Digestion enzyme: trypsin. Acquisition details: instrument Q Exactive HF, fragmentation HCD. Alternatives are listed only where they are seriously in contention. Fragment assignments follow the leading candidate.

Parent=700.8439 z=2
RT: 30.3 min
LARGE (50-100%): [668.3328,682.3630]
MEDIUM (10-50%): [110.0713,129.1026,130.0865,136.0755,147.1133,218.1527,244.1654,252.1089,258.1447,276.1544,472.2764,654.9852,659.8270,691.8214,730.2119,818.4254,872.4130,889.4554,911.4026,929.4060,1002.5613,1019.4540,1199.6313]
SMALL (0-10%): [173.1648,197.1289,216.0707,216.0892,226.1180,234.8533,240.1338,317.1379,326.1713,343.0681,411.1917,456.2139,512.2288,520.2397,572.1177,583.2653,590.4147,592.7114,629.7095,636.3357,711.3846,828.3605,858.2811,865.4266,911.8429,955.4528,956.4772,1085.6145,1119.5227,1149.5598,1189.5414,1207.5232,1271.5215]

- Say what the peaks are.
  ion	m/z
y1+	147.1133
y2+	276.1544
y4+	472.2764
y8+	818.4254
y9+	889.4554
y10+	1002.5613
y11+	1149.5598
b2+	252.1089
b4+	512.2288
b5+	583.2653
b8+	828.3605
b9+	929.4060
y1-H2O+	129.1026
y1-NH3+	130.0865
y2-H2O+	258.1447
y12-CH4SO+	1199.6313
b9-H2O+	911.4026
b9-H2O++	456.2139
int PVE	326.1713
H immonium	110.0713

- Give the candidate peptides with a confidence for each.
  HNM[+15.9949]IASSATPVEK (0.99)

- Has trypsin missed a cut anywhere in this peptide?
  No missed cleavages.

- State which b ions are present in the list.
  b2, b4, b5, b8 and b9.

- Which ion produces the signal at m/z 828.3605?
  The peak at m/z 828.3605 is b8+: the first 8 residues (HNMIASSA), charge 1+.

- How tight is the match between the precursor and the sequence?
  Expected m/z 700.8456; deviation -2.4 ppm.